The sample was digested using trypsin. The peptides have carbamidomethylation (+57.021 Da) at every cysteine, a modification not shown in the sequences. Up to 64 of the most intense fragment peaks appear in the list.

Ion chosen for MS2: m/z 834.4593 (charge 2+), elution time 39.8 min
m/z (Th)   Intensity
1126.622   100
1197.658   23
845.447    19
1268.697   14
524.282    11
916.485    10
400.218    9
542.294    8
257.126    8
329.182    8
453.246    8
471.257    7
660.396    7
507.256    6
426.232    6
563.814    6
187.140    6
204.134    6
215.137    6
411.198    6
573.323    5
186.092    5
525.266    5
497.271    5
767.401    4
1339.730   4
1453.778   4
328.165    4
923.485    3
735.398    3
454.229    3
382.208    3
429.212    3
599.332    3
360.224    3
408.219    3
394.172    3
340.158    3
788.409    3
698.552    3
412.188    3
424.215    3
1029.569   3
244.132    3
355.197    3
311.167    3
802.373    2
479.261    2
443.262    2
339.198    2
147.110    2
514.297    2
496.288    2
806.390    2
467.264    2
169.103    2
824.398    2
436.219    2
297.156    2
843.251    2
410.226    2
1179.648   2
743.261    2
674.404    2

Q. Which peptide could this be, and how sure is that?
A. {"TLNAAAPLAGQSGGVGVGK": 0.99}

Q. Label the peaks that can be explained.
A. 1126.622 -> y13; 1197.658 -> y14; 845.447 -> y10; 1268.697 -> y15; 524.282 -> b6-H2O; 916.485 -> y11; 400.218 -> b4; 542.294 -> b6; 257.126 -> int NAA; 329.182 -> b3; 453.246 -> b5-H2O; 471.257 -> b5; 563.814 -> y13++; 204.134 -> y2; 215.137 -> b2; 525.266 -> b6-NH3; 1339.730 -> y16; 1453.778 -> y17; 735.398 -> b8-NH3; 454.229 -> b5-NH3; 382.208 -> b4-H2O; 599.332 -> y14++; 360.224 -> y4; 1029.569 -> y12; 443.262 -> a5; 514.297 -> a6; 467.264 -> int PLAGQ; 1179.648 -> y14-H2O

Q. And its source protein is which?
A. KH domain protein (TGME49_320080, A0A125YV73), residues 679 to 697.